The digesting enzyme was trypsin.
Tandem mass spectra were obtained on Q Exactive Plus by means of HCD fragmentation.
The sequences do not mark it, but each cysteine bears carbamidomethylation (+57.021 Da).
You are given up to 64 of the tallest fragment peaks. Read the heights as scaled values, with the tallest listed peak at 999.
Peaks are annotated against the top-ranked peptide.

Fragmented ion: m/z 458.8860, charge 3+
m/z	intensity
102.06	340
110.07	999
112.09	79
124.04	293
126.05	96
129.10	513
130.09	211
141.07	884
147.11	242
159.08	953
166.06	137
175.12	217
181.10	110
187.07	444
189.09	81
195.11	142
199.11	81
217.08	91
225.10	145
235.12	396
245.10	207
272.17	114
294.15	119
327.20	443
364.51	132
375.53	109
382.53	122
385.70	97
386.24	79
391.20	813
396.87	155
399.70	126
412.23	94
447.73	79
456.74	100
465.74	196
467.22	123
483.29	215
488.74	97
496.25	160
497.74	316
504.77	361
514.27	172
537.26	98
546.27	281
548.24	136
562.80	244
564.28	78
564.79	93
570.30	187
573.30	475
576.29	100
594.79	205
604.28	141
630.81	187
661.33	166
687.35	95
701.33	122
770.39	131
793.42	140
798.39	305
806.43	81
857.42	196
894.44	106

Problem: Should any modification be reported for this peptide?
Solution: Yes, modified as follows: oxidation on M11.

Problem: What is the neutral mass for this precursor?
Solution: Computed: 1373.636 Da. Method: (m/z − 1.00728) × 3.

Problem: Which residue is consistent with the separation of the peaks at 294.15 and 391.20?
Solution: Subtraction gives 97.05, which matches the residue mass of proline (P) (97.05).

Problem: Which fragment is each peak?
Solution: 102.06 Imm-E; 110.07 Imm-H; 129.10 y1-H2O; 130.09 y1-NH3; 147.11 y1; 159.08 a2; 187.07 b2; 294.15 y2; 327.20 y3-CH4SO; 364.51 y9^3; 385.70 y6^2; 391.20 y3; 396.87 y10^3; 465.74 y8-CH4SO^2; 467.22 internal-HSEL; 488.74 y8-H2O^2; 497.74 y8^2; 514.27 y9-CH4SO^2; 537.26 y9-H2O^2; 546.27 y9^2; 548.24 internal-PPHSE; 562.80 y10-CH4SO^2; 594.79 y10^2; 661.33 internal-PPHSEL; 701.33 internal-PHSELH; 770.39 y6; 793.42 y7-CH4SO; 857.42 y7

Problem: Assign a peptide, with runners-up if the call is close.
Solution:
  GEPPHSELHPM[Oxidation]K (99%)